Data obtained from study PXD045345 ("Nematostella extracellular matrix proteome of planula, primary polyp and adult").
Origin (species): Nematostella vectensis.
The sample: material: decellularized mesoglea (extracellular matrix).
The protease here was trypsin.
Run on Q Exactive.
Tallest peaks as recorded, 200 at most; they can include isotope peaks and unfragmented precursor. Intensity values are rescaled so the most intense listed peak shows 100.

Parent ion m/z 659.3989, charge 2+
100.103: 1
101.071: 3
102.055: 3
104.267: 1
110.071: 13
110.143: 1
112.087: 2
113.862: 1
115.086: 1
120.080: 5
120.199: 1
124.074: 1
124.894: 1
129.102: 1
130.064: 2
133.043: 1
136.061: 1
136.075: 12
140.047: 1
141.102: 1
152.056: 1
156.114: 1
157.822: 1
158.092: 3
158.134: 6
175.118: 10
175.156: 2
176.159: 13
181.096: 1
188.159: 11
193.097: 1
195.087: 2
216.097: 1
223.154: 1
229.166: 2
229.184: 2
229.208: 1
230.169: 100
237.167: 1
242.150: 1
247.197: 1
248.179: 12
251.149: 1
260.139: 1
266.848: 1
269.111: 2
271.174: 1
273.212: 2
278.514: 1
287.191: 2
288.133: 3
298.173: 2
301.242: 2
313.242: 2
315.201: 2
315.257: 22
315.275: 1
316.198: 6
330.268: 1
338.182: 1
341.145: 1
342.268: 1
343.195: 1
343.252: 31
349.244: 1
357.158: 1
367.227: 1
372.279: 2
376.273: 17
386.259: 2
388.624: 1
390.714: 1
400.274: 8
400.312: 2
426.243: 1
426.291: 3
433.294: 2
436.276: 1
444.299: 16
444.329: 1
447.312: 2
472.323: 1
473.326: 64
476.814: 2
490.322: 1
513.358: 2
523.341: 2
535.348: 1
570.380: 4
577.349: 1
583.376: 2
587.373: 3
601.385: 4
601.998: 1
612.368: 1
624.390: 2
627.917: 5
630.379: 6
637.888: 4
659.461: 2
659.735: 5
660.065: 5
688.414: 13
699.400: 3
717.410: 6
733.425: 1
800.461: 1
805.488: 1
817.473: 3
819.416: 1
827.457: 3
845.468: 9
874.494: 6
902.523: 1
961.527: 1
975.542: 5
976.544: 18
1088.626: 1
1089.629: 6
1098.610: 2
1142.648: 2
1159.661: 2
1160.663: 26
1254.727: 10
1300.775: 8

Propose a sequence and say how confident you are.
1) [+229.1629]-ITWSQPK[+229.1629]	99%

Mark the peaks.
101.071,Q immonium
230.169,whole tag
315.257,a1
343.252,b1
376.273,y1
426.291,b2-H2O
444.299,b2
473.326,y2
583.376,y3-H2O
601.385,y3
612.368,b3-H2O
630.379,b3
688.414,y4
699.400,b4-H2O
717.410,b4
817.473,a5
827.457,b5-H2O
845.468,b5
874.494,y5
975.542,y6